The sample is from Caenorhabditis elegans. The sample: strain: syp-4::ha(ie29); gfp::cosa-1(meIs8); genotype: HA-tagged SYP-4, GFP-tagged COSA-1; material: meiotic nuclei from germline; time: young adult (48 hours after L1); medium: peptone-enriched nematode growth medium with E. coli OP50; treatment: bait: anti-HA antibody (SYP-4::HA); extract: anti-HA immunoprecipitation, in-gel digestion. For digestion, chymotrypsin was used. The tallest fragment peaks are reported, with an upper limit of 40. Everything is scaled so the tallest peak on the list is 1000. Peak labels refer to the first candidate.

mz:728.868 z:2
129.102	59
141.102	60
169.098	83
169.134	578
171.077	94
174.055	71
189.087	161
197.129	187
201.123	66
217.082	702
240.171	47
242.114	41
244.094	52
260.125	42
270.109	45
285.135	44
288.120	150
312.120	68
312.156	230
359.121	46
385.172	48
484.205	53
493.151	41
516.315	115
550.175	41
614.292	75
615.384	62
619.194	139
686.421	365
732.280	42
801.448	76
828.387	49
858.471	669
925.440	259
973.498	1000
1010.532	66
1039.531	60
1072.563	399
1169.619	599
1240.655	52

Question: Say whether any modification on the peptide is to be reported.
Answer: No, there is none to report.

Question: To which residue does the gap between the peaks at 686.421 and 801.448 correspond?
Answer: Observed 115.027, residue mass 115.027, matched to aspartate (D).

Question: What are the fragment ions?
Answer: y4+ (516.32) | y5+ +V (615.38) | y6+ +A (686.42) | y7+ +D (801.45) | y8+ +G (858.47) | y9+ +D (973.50) | y10+ +V (1072.56) | y11+ +P (1169.62) | y12+ +A (1240.66) | b2+ +TD (217.08) | b3+ +A (288.12) | b4+ +P (385.17) | b3-H2O+ (270.11) | a2+ (189.09) | a3+ (260.13) | AP-CO internal (141.10) | AP internal (169.10) | PV-CO internal (169.13) | PV internal (197.13) | GDA internal (244.09) | PVD internal (312.16) | DGDA internal (359.12) | PVDGD internal (484.21)

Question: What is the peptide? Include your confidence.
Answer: {"TDAPVDGDAVRDIL": 0.99}